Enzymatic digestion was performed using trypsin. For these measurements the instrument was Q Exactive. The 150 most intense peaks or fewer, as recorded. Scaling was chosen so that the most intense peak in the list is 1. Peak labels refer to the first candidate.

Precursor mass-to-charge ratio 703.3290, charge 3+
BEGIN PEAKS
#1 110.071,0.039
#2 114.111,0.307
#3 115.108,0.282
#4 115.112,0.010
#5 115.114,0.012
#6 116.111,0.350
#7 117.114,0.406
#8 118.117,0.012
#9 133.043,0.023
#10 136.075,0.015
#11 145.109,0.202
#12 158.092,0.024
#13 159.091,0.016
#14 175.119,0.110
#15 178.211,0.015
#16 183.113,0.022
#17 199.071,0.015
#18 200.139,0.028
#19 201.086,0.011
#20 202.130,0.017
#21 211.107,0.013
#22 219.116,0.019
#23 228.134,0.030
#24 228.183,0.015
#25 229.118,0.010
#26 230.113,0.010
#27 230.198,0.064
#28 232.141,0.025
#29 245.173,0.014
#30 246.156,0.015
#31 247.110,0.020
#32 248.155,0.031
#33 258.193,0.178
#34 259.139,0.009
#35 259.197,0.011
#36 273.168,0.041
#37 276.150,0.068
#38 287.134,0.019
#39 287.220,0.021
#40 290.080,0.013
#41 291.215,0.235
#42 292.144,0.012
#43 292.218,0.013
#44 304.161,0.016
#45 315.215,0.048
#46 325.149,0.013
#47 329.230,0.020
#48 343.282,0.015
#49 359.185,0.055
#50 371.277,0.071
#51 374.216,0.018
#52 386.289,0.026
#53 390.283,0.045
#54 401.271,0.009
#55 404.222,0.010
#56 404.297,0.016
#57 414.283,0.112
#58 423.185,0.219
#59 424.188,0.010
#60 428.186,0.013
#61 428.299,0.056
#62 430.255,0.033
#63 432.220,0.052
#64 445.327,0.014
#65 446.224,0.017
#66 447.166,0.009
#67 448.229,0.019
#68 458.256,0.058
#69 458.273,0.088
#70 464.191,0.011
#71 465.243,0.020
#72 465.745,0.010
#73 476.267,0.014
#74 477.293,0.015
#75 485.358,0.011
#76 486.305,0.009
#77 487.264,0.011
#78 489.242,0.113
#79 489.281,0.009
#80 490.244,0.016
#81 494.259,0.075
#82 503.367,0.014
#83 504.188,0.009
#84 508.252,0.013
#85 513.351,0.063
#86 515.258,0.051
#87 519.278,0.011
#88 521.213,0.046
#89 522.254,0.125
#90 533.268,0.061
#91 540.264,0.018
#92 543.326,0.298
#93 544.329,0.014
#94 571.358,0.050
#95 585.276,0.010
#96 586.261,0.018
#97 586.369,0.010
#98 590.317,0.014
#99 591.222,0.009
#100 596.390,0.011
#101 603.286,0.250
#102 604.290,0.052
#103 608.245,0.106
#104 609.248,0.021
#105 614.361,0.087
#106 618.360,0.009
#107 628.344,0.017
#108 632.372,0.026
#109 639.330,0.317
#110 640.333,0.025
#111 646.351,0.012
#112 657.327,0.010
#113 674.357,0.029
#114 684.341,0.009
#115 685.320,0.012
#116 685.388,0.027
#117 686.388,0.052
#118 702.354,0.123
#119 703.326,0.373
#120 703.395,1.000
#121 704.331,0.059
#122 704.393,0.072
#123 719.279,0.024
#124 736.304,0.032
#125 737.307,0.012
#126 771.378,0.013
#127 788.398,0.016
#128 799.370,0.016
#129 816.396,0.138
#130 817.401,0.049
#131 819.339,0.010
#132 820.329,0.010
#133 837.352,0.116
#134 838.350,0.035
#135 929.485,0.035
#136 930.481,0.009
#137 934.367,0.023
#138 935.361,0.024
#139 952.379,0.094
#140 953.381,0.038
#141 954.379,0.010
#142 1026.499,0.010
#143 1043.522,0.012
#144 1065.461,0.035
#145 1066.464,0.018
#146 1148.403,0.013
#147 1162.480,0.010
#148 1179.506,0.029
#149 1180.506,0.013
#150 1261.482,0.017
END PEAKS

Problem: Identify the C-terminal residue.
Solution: Arginine, written R.

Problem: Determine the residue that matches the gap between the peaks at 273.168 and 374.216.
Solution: The step is 101.048; threonine (T) has residue mass 101.048 and matches it.

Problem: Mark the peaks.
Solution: 175.119 y1+, 304.161 y2+, 464.191 y3+, 521.213 y4+, 608.245 y5+, 736.304 y6+, 837.352 y7+, 952.379 y8+, 1065.461 y9+, 1179.506 y10+, 273.168 b1+, 374.216 b2+, 489.242 b3+, 603.286 b4+, 816.396 b6+, 929.485 b7+, 1043.522 b8+, 158.092 y1-NH3+, 287.134 y2-NH3+, 447.166 y3-NH3+, 504.188 y4-NH3+, 591.222 y5-NH3+, 719.279 y6-NH3+, 819.339 y7-H2O+, 820.329 y7-NH3+, 934.367 y8-H2O+, 935.361 y8-NH3+, 1162.480 y10-NH3+, 585.276 b4-H2O+, 586.261 b4-NH3+, 684.341 b5-H2O+, 799.370 b6-NH3+, 1026.499 b8-NH3+, 245.173 a1+, 788.398 a6+, 133.043 imm. C(cam), 145.109 whole tag, 114.111 reporter, 115.108 reporter, 115.112 reporter, 115.114 reporter, 116.111 reporter, 117.114 reporter, 118.117 reporter isotope, 490.244 b3+ isotope, 604.290 b4+ isotope, 609.248 y5+ isotope, 737.307 y6+ isotope, 817.401 b6+ isotope, 838.350 y7+ isotope, 930.481 b7+ isotope, 953.381 y8+ isotope, 954.379 y8+ 2nd isotope, 1066.464 y9+ isotope, 1180.506 y10+ isotope

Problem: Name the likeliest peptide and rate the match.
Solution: [iTRAQ4plex]-QTDNVNLNLDTQSGC[Carbamidomethyl]ER (very high)

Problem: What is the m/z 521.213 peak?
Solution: m/z 521.213 is y4+: the last 4 residues (GCER), charge 1+.

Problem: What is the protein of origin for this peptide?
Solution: Disintegrin and metalloproteinase domain-containing protein 7 (Adam7, O35227), residues 771 to 787.

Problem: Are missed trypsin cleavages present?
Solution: There are none.

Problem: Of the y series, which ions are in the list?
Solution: y1, y2, y3, y4, y5, y6, y7, y8, y9 and y10.